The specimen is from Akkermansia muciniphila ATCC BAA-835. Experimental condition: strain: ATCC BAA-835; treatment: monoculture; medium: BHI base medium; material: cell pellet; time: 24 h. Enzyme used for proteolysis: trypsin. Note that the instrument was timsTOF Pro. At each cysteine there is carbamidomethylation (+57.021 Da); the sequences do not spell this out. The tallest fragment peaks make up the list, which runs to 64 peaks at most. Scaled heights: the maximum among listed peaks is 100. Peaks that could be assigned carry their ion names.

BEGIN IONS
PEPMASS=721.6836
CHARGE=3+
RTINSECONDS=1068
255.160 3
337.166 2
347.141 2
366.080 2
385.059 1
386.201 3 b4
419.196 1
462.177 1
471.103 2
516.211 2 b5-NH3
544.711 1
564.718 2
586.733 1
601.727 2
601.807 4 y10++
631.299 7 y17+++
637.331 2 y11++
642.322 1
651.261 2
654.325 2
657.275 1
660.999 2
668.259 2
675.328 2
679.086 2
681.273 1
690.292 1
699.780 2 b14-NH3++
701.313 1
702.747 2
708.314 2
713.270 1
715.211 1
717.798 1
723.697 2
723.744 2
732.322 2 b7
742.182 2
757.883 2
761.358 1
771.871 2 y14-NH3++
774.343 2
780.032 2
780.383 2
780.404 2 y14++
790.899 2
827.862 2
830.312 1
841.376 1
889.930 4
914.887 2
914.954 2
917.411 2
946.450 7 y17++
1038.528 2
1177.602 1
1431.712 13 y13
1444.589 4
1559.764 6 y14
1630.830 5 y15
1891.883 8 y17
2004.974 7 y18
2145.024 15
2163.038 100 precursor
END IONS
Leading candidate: TGINM[+15.9949]AQSAASDHDFTVLIR (confidence 0.90)
Modified residues: oxidation on M5
Molecular formula: C91H147N27O32S
Precursor mass error: -6.3 ppm
Matched intensity: 64%
Bond coverage: 8 of 19
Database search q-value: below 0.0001
Protein's organism: Akkermansia muciniphila
Measured neutral mass: 2162.029 Da
Order not fixed by the main ion series: T1-G2, S8-A9, S11-R20